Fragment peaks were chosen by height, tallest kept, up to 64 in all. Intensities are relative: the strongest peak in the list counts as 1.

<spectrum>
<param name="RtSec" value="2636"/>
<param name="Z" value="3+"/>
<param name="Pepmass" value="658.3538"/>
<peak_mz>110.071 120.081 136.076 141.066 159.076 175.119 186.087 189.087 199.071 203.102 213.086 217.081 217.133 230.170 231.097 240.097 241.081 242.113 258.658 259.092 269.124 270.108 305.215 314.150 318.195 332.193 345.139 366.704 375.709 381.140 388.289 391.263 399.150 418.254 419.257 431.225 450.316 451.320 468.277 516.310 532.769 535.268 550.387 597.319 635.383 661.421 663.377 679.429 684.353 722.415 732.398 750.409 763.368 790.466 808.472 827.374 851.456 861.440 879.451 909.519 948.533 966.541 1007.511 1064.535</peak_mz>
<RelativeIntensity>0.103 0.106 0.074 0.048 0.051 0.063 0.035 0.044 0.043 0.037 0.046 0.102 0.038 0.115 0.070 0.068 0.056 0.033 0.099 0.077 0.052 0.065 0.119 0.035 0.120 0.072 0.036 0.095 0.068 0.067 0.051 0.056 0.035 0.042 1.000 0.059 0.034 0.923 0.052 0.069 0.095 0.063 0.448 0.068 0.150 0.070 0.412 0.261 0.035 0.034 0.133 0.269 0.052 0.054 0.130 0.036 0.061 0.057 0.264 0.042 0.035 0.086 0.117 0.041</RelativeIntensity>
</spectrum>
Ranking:
1) [TMTpro]-NPFSEQGTEEVK[TMTpro]	almost certain
Elemental formula: C74[13C]14H139N17[15N]4O29; Monoisotopic mass: 1972.0399 Da; Mass error: -0.1 ppm; Protein's organism: Homo sapiens; Observed mass: 1972.040 Da; Order not shown by the fragments: none
Fragment assignments:
419.26  b1
451.32  y1
550.39  y2
663.38  b3
750.41  b4
879.45  b5
679.43  y3
635.38  a3
732.40  b4-H2O
808.47  y4
305.22  cleaved tag
1007.51  b6
120.08  imm. F
217.08  internal SE
966.54  y6
259.09  internal EE
231.10  internal TE
661.42  y3-H2O
516.31  b2
851.46  a5
861.44  b5-H2O
391.26  a1
241.08  internal EE-H2O
790.47  y4-H2O
159.08  internal GT
141.07  internal GT-H2O
213.09  internal TE-H2O
189.09  internal SE-CO
199.07  internal SE-H2O
909.52  y5
1064.54  b7
203.10  internal TE-CO
345.14  internal SEQ
186.09  internal QG
948.53  y6-H2O
722.42  a4

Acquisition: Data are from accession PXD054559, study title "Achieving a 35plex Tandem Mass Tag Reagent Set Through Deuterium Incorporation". Sample source (organism): Homo sapiens. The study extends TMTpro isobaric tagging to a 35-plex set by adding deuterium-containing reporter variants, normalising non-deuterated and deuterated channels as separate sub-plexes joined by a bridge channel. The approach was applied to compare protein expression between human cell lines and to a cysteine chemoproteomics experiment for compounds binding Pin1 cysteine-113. Conditions of this sample: material: cells. Protease: trypsin. Dissociation method: HCD.